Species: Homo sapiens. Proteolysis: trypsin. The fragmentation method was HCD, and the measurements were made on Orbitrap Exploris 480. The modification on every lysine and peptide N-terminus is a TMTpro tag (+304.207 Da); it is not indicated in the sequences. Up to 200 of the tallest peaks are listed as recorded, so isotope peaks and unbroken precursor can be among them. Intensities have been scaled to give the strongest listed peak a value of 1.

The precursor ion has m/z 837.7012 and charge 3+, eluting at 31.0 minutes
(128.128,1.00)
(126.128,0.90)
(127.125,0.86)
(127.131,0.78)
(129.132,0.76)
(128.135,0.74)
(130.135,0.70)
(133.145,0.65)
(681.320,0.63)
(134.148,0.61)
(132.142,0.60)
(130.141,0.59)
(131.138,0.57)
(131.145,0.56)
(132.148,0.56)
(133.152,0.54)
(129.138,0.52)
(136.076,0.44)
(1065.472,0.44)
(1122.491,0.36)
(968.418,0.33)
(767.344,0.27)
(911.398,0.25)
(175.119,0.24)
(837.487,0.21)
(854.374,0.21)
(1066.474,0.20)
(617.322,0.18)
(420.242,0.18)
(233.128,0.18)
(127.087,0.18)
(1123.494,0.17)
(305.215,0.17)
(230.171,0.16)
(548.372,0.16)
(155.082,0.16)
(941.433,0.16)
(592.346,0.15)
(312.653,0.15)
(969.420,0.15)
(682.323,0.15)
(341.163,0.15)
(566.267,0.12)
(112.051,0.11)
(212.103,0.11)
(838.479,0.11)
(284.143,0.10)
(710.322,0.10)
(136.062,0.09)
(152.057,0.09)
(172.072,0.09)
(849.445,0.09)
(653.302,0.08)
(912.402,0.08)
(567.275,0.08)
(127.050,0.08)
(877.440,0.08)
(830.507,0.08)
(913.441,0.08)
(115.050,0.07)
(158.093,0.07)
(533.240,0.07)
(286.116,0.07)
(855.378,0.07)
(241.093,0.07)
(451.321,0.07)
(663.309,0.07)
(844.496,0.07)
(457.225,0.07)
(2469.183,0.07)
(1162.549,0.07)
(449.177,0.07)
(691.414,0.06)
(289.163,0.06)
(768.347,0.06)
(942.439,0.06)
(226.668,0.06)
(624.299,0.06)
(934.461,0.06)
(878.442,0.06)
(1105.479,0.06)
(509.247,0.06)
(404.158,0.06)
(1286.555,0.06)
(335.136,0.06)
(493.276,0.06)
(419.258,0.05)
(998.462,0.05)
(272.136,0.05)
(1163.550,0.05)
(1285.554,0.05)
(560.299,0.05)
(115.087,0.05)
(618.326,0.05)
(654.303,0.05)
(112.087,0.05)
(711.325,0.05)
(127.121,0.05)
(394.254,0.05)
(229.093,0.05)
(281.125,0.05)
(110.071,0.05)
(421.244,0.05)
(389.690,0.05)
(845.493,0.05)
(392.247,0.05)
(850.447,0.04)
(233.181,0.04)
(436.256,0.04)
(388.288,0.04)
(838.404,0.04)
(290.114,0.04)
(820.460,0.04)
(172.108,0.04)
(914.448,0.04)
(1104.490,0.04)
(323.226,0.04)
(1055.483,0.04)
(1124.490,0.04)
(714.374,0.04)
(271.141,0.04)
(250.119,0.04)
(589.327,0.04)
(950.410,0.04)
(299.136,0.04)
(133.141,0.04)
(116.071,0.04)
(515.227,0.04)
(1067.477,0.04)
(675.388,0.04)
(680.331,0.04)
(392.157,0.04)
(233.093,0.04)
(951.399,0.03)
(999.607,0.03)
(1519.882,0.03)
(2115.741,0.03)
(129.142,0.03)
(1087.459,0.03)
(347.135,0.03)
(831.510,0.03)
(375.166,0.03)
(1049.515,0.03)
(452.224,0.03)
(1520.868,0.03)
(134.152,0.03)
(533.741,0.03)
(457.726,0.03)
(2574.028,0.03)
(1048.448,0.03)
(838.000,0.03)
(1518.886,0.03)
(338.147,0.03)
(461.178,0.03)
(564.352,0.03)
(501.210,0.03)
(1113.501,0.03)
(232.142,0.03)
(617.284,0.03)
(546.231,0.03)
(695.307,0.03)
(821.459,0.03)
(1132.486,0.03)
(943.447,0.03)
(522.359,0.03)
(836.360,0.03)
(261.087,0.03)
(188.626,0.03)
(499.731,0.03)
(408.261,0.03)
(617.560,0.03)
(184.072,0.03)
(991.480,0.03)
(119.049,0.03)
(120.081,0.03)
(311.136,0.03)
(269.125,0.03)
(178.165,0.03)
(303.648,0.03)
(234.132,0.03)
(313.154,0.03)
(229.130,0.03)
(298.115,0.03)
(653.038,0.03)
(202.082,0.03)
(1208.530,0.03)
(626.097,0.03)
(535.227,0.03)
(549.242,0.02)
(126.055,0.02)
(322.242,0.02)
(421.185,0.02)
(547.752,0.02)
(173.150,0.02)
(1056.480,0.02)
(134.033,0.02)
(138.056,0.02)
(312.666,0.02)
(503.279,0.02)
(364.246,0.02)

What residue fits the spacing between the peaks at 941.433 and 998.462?
Delta = 57.029; match: glycine (G) (residue mass 57.021).

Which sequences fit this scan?
1) N(+0.98)M(+15.99)GGPYGGGNYGPGGSGGSGGYGGR	98%

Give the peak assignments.
m/z 175.119: y1
m/z 232.142: y2
m/z 289.163: y3
m/z 452.224: y4
m/z 509.247: y5
m/z 566.267: y6
m/z 653.302: y7
m/z 710.322: y8
m/z 767.344: y9
m/z 854.374: y10
m/z 911.398: y11
m/z 968.418: y12
m/z 1065.472: y13
m/z 533.240: y13^2
m/z 1122.491: y14
m/z 1285.554: y15
m/z 420.242: b1
m/z 624.299: b3
m/z 681.320: b4
m/z 941.433: b6
m/z 998.462: b7
m/z 1055.483: b8
m/z 158.093: y1-17
m/z 272.136: y3-17
m/z 549.242: y6-17
m/z 375.166: y9-18^2
m/z 950.410: y12-18
m/z 951.399: y12-17
m/z 1048.448: y13-17
m/z 1104.490: y14-18
m/z 1105.479: y14-17
m/z 503.279: b2-64
m/z 560.299: b3-64
m/z 617.322: b4-64
m/z 663.309: b4-18
m/z 714.374: b5-64
m/z 877.440: b6-64
m/z 934.461: b7-64
m/z 991.480: b8-64
m/z 1162.549: b10-64
m/z 1208.530: b10-18
m/z 392.247: a1
m/z 913.441: a6
m/z 115.050: internal GG
m/z 127.087: internal GP-28
m/z 155.082: internal GP
m/z 172.072: internal GN
m/z 184.072: internal GGS-18
m/z 202.082: internal GGS
m/z 212.103: internal GGP
m/z 229.093: internal GGN
m/z 269.125: internal GPGG
m/z 286.116: internal GGGN
m/z 299.136: internal PGGS
m/z 335.136: internal GNY
m/z 392.157: internal GGNY
m/z 546.231: internal PYGGGN
m/z 112.087: imm R-17
m/z 136.076: imm Y
m/z 305.215: whole tag
m/z 126.128: reporter ion
m/z 127.121: reporter ion
m/z 127.125: reporter ion
m/z 127.131: reporter ion
m/z 128.128: reporter ion
m/z 128.135: reporter ion
m/z 129.132: reporter ion
m/z 129.138: reporter ion
m/z 129.142: reporter ion
m/z 130.135: reporter ion
m/z 130.141: reporter ion
m/z 131.138: reporter ion
m/z 131.145: reporter ion
m/z 132.142: reporter ion
m/z 132.148: reporter ion
m/z 133.141: reporter ion
m/z 133.145: reporter ion
m/z 133.152: reporter ion
m/z 134.148: reporter ion
m/z 134.152: reporter ion
m/z 421.244: b1 iso1
m/z 533.741: y13^2 iso1
m/z 567.275: y6 iso1
m/z 618.326: b4-64 iso1
m/z 654.303: y7 iso1
m/z 682.323: b4 iso1
m/z 711.325: y8 iso1
m/z 768.347: y9 iso1
m/z 855.378: y10 iso1
m/z 878.442: b6-64 iso1
m/z 912.402: y11 iso1
m/z 914.448: a6 iso1
m/z 942.439: b6 iso1
m/z 943.447: b6 iso2
m/z 969.420: y12 iso1
m/z 1056.480: b8 iso1
m/z 1066.474: y13 iso1
m/z 1067.477: y13 iso2
m/z 1123.494: y14 iso1
m/z 1124.490: y14 iso2
m/z 1163.550: b10-64 iso1
m/z 1286.555: y15 iso1

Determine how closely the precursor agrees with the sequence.
The calculated value is m/z 837.7020, and the resulting error is -0.9 ppm.